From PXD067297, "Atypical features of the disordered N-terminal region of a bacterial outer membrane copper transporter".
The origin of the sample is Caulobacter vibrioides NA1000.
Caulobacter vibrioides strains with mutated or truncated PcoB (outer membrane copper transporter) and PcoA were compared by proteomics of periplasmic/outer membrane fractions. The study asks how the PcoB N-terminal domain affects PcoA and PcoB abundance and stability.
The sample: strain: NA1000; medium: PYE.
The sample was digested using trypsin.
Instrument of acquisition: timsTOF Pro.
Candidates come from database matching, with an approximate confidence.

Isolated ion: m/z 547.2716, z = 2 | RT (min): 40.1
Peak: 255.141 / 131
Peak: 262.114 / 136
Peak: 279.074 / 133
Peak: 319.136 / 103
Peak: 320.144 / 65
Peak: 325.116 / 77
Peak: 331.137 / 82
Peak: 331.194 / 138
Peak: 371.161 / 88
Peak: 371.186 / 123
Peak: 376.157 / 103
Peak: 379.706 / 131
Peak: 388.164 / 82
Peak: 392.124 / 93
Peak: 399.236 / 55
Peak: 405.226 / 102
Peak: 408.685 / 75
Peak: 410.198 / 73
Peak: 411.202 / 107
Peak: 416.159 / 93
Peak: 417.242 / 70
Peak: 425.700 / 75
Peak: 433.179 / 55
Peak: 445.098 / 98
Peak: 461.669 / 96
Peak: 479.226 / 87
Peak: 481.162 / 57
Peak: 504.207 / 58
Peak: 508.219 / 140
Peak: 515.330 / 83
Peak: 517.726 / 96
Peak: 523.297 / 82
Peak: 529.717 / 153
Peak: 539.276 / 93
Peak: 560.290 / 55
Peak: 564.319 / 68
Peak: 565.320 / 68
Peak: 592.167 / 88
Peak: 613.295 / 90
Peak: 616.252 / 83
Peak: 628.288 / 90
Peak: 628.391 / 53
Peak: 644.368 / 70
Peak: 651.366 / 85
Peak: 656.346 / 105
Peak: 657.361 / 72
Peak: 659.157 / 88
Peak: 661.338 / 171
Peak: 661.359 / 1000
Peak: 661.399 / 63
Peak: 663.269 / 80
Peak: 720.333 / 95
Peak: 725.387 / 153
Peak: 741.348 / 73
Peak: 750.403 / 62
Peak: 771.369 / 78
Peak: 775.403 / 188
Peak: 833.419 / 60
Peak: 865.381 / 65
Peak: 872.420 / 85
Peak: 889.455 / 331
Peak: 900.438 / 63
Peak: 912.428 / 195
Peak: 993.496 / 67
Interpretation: GFNNPFRLE
ID confidence: confident, 99%
Theoretical neutral mass: 1092.5352 Da; Precursor mass error: -6.0 ppm; Cleavages seen: 4 of 8; From protein: Large ribosomal subunit protein uL15 (rplO, B8H4F3); Residues: 65-73; Organism: Caulobacter vibrioides; Observed mass: 1092.529 Da; Specificity: one end was not made by the enzyme
Fragment matches: 661.359 = y_5; 889.455 = y_7; 775.403 = y_6; 319.136 = b_3; 376.157 = internal FNN; 416.159 = b_4-NH3; 872.420 = y_7-NH3; 408.685 = b_7-NH3(2+); 417.242 = y_3; 399.236 = y_3-H2O; 433.179 = b_4